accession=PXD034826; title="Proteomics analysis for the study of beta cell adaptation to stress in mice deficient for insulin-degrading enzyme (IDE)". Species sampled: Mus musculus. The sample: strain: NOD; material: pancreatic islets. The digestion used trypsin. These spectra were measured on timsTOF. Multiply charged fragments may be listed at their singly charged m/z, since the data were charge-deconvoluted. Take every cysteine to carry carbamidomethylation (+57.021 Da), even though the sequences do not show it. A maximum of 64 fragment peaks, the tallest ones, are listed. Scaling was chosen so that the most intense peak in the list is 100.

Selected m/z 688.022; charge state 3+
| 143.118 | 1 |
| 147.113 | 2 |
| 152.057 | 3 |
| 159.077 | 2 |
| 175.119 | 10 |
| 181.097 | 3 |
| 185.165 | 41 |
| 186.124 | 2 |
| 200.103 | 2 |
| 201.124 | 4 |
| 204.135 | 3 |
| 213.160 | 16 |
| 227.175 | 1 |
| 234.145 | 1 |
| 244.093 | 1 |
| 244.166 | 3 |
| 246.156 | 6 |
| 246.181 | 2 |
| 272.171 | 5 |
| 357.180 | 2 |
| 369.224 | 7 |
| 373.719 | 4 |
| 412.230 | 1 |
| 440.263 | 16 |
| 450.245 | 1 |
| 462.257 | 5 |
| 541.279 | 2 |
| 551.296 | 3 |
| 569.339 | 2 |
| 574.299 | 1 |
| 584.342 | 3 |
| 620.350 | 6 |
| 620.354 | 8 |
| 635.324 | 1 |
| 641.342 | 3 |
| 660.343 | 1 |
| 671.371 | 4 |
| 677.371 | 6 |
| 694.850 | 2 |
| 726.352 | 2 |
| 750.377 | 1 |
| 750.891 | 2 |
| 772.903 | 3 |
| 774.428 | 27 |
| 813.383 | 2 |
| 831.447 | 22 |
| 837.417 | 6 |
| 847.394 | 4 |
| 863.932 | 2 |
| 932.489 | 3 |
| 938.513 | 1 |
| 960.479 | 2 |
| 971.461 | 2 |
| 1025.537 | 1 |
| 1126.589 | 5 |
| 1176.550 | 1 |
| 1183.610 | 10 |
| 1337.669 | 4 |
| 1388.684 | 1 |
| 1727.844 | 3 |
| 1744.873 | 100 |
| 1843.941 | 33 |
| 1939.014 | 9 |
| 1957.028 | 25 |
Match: unknown
Measured neutral mass: 2061.044 Da